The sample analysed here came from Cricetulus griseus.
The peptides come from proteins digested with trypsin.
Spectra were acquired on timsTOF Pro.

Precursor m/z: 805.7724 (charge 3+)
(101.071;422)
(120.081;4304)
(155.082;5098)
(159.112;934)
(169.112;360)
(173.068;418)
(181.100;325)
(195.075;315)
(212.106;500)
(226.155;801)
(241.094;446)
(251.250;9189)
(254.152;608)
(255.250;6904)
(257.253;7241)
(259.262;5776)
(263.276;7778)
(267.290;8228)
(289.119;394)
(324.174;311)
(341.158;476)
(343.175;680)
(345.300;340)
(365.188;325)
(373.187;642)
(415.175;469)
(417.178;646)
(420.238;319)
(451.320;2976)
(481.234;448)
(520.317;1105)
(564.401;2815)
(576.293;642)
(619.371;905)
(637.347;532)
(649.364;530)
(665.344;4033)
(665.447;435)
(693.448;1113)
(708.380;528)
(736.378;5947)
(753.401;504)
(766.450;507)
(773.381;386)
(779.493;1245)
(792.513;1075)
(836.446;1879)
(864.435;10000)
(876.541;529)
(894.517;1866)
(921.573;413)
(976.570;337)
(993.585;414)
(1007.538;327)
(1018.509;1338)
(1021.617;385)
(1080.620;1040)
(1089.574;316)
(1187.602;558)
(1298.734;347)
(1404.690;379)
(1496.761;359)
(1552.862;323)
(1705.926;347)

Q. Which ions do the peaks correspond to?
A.
101.071 → imm(Q)
120.081 → imm(F)
420.238 → b1
451.320 → y1
564.401 → y2
576.293 → b3-18
637.347 → a4
665.344 → b4
665.447 → y3
708.380 → a5
736.378 → b5
779.493 → y4
836.446 → a6
864.435 → b6
894.517 → y5
976.570 → y6-17
993.585 → y6
1018.509 → b8
1080.620 → y7
1298.734 → y9
1404.690 → b12-18

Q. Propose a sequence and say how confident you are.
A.
- [+304.2071]-DSSAAQPGVAFSVDNTIK[+304.2071] (near certain)

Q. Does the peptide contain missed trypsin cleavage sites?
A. None were missed.